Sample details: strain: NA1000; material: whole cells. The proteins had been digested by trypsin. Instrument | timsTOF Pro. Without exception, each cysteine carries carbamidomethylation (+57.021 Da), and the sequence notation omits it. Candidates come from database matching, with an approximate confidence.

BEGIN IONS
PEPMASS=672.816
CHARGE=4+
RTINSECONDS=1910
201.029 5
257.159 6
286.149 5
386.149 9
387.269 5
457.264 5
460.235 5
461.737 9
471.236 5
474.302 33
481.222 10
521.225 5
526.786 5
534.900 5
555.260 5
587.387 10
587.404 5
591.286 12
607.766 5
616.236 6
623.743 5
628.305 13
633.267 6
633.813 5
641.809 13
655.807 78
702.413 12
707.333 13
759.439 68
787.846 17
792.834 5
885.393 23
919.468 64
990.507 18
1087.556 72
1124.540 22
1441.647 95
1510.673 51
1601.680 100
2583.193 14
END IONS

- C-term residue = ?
  Arginine, R.

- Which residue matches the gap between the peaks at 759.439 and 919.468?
  A gap of 160.029 fits cysteine (C) with carbamidomethylation, residue mass 160.031.

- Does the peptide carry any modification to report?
  No modifications to list.

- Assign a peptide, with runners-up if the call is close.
  RVEGADRPGADGEMCPACGDLSLVR (near certain)

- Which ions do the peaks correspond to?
  y2-NH3 (257.16), int(PACG) (386.15), y3 (387.27), y8²⁺ (460.24), y4 (474.30), b14³⁺ (481.22), y5 (587.39), b12²⁺ (591.29), b6 (628.31), b13²⁺ (655.81), y6 (702.41), y7 (759.44), b15-NH3²⁺ (792.83), b17²⁺ (885.39), y8 (919.47), y9 (990.51), y10 (1087.56), b11 (1124.54), b14 (1441.65), b15 (1601.68)

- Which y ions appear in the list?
  y3, y4, y5, y6, y7, y8, y9 and y10.